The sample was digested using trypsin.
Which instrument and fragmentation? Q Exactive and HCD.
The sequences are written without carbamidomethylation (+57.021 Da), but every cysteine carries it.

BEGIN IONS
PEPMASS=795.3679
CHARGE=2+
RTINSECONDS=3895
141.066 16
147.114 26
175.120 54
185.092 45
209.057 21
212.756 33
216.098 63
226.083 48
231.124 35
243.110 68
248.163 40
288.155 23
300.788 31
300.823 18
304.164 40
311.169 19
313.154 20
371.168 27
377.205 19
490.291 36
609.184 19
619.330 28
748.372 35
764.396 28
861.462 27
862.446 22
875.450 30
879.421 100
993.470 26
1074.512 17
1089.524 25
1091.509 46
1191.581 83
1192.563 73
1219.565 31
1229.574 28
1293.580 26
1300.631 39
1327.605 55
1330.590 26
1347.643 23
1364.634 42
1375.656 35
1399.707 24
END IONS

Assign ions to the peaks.
147.114 is y1+ +K; 248.163 is y2+ +T; 377.205 is y3+ +E; 490.291 is y4+ +L; 619.330 is y5+ +E; 748.372 is y6+ +E; 861.462 is y7+ +I; 1091.509 is y9+ +DD; 1219.565 is y10+ +Q; 1347.643 is y11+ +Q; 243.110 is b2+ +NQ; 371.168 is b3+ +Q; 1330.590 is y11-NH3+; 226.083 is b2-NH3+

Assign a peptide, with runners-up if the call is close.
NQQQDDIEELETK
Reliability: secure

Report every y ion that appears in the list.
y1, y2, y3, y4, y5, y6, y7, y9, y10 and y11.

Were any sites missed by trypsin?
Zero missed sites.